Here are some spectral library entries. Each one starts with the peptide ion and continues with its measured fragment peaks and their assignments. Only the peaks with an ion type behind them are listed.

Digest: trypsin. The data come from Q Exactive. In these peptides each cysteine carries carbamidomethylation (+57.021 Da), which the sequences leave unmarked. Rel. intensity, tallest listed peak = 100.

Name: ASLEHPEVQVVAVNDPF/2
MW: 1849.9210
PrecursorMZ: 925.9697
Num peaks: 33
143.118 9 int(VA-CO)
166.086 3 y1
171.113 9 int(VA)
185.092 6 int(DP-CO)
213.087 6 int(DP)
214.118 2 int(VN)
227.103 4 int(PE)
228.134 2 int(VQ)
230.077 4 int(ND)
263.139 100 y2
285.155 2 int(AVN)
326.171 3 int(PEV)
327.129 2 int(NDP)
327.202 1 int(VQV)
329.145 5 int(VND)
378.166 11 y3
400.183 6 int(AVND)
454.230 2 int(PEVQ)
510.267 5 a5
538.262 10 b5
545.779 2 b10 2+
553.298 3 int(PEVQV)
652.367 2 int(PEVQVV)
764.357 4 b7
863.426 7 b8
991.484 14 b9
1062.555 2 a10
1090.552 16 b10
1189.620 14 b11
1260.657 11 b12
1359.727 5 b13
1473.768 2 b14
1588.796 8 b15
Confidence in the match: very strong, 99%